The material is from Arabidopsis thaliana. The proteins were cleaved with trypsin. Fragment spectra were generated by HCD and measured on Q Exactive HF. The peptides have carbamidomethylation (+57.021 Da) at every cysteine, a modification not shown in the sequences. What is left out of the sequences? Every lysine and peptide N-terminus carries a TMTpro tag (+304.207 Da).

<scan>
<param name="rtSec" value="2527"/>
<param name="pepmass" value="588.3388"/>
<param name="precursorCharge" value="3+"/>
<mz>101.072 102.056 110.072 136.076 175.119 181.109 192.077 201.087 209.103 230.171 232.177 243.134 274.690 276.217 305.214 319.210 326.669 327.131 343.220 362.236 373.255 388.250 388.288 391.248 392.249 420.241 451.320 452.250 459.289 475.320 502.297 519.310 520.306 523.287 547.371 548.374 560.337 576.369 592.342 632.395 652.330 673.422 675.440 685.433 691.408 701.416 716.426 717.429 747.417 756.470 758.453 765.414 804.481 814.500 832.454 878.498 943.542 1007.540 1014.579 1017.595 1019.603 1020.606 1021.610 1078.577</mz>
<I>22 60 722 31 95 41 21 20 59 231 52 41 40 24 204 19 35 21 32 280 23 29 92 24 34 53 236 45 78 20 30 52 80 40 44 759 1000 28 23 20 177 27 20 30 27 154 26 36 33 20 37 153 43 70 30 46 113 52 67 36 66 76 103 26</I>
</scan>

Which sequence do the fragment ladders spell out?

In neutral form, the 3+ precursor at m/z 588.3388 has a mass of 1761.995 Da.

The y ladder begins at 19.018 (water plus a proton) and is read from the C-terminus:
y1 451.320: +432.302 = K(+304.21)
y2 548.374: +97.054 = P
y3 685.433: +137.059 = H
y4 756.470: +71.037 = A
MH+ - last y ion: 1006.53 = an unread stretch

We read the b series from the N-terminus, starting from a proton (1.007):
b1 452.250: +451.243 = M(+15.99) with the terminal +304.21
b2 523.287: +71.037 = A
b3 652.330: +129.043 = E
b4 765.414: +113.084 = L/I
b5 878.498: +113.084 = L/I
b6 1007.540: +129.042 = E
b7 1078.577: +71.037 = A
From the last b ion to the whole peptide (MH+ - H2O): 666.41 = an unread stretch

Matched peptide: M(ox)AEILEAHPK. Calculated mass: 1761.994 Da. These steps cannot tell L from I.

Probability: 99%
Annotated peaks: y2 = 548.374, imm H = 110.072, y1 = 451.320, cleaved tag = 305.214, b3 = 652.330, b4-CH4SO = 701.416, b4 = 765.414, b6-CH4SO = 943.542, b2-CH4SO = 459.289, b5-CH4SO = 814.500, b7-CH4SO = 1014.579, imm E = 102.056, b6 = 1007.540, b5 = 878.498, b1 = 452.250, b2 = 523.287, y2++ = 274.690, y3++ = 343.220, y3 = 685.433, b7 = 1078.577, y4 = 756.470
Apparently also in the isolation window: TVAVEVVR [z=2] - y1 = 175.119, y3 = 373.255, y4 = 502.297, b3 = 576.369, b4 = 675.440, b5 = 804.481